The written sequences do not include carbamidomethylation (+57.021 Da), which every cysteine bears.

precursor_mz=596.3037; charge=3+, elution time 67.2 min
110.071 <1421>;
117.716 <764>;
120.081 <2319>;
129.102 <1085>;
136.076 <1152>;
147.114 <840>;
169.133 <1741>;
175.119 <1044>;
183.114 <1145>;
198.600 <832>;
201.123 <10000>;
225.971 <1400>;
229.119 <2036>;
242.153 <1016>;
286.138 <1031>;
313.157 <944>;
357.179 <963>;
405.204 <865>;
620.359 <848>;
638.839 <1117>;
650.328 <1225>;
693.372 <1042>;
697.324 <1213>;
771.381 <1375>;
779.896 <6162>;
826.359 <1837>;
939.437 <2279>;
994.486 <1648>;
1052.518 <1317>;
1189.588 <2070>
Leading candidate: DLGAIQHLLEYETER - 99%
PTMs: none
Intensity explained: 68%
Backbone bonds with an ion: 10 of 14
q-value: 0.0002
Source protein: Ubiquinone biosynthesis monooxygenase COQ6, mitochondrial (COQ6, A0A8D2ZQV7)
Residues: 416-430
Observed mass: 1785.889 Da
Labelled peaks: {"y(1)": 175.12, "y(3)": 405.20, "y(5)": 697.32, "y(6)": 826.36, "y(7)": 939.44, "y(8)": 1052.52, "y(9)": 1189.59, "y(13)²⁺": 779.90, "b(2)": 229.12, "b(3)": 286.14, "b(4)": 357.18, "y(10)-H2O²⁺": 650.33, "y(13)-NH3²⁺": 771.38, "a(2)": 201.12, "imm H": 110.07, "imm Y": 136.08}

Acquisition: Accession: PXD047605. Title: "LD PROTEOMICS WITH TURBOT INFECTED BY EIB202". Biological source: Scophthalmus maximus. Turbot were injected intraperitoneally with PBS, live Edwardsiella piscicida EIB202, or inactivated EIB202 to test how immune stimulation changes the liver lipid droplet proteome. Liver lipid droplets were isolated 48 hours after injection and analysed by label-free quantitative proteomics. Recorded for this sample: material: liver lipid droplets; time: 48 hours post-injection; treatment: PBS injection (control). Digest: trypsin. The mass spectrometer used was Q Exactive HF, with HCD as the fragmentation method.